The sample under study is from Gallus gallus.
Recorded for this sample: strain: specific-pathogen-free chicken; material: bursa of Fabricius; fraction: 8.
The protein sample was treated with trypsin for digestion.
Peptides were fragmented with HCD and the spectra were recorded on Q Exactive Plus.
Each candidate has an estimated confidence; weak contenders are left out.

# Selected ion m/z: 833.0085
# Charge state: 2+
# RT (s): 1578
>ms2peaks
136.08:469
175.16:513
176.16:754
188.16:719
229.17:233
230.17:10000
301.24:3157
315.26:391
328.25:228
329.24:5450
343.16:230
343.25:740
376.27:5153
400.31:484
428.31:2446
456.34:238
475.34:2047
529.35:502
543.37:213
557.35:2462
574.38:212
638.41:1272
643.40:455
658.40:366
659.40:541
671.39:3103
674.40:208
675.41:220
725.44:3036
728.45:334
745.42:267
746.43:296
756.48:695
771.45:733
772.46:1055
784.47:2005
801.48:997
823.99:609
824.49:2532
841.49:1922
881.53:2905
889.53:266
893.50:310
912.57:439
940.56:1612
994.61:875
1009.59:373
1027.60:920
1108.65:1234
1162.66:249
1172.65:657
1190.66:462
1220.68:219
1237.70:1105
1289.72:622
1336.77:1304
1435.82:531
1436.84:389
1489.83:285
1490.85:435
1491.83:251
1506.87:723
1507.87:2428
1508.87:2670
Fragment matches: y1+ +K[TMT6plex] 376.27, y2+ +V 475.34, y3+ +Y 638.41, y4+ +S 725.44, y6+ +GV 881.53, y7+ +L 994.61, y8+ +N 1108.65, y9+ +E 1237.70, y10+ +V 1336.77, b1+ +[TMT6plex]-V 329.24, b2+ +V 428.31, b3+ +E 557.35, b4+ +N 671.39, b5+ +L 784.47, b6+ +G 841.49, b7+ +V 940.56, b8+ +S 1027.60, b9+ +Y 1190.66, b10+ +V 1289.72, y9-NH3+ 1220.68, b8-H2O+ 1009.59, b9-H2O+ 1172.65, a1+ 301.24, a2+ 400.31, a3+ 529.35, a4+ 643.40, a5+ 756.48, a7+ 912.57, a9+ 1162.66, parent-H2O++ 823.99, VEN internal 343.16, imm. Y 136.08, intact tag 230.17
Peptide call: [TMT6plex]-VVENLGVSYVK[TMT6plex]
ID confidence: 0.90
Alternatives: n/a
Mods: a TMT 6/10/11-plex tag on the N-terminus and a TMT 6/10/11-plex tag on K11
Molecular formula: C71[13C]8H131N15[15N]2O21
Calculated mass: 1663.9915 Da
Error: +6.6 ppm
Bonds covered: 10 of 10
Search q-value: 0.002
Precursor neutral mass: 1664.002 Da